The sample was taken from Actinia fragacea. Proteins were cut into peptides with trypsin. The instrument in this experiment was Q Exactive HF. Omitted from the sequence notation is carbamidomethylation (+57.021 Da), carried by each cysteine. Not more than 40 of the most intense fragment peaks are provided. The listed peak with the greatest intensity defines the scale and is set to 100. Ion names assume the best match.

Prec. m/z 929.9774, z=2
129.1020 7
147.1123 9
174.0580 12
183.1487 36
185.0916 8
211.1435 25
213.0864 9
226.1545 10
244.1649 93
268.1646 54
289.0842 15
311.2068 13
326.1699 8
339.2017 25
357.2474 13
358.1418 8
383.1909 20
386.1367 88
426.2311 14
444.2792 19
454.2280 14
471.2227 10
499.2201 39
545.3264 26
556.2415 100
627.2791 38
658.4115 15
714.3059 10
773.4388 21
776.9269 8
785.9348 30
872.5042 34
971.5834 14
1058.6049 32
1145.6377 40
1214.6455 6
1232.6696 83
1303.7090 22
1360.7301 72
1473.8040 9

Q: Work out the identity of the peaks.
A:
  147.1123 y1
  244.1649 y2
  357.2474 y3
  444.2792 y4
  545.3264 y5
  658.4115 y6
  773.4388 y7
  872.5042 y8
  1058.6049 y10
  1145.6377 y11
  1232.6696 y12
  1303.7090 y13
  1360.7301 y14
  1473.8040 y15
  785.9348 y16++
  174.0580 b1
  289.0842 b2
  386.1367 b3
  499.2201 b4
  556.2415 b5
  627.2791 b6
  714.3059 b7
  129.1020 y1-H2O
  226.1545 y2-H2O
  776.9269 y16-H2O++
  358.1418 a3
  471.2227 a4
  183.1487 int. PL-CO
  185.0916 int. DP-CO
  211.1435 int. PL
  213.0864 int. DP
  268.1646 int. PLG
  326.1699 int. DPL
  339.2017 int. PLGA
  383.1909 int. DPLG
  426.2311 int. PLGAS

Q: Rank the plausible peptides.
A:
  (+42.01)-MDPLGASSSVVDITSLPK | very strong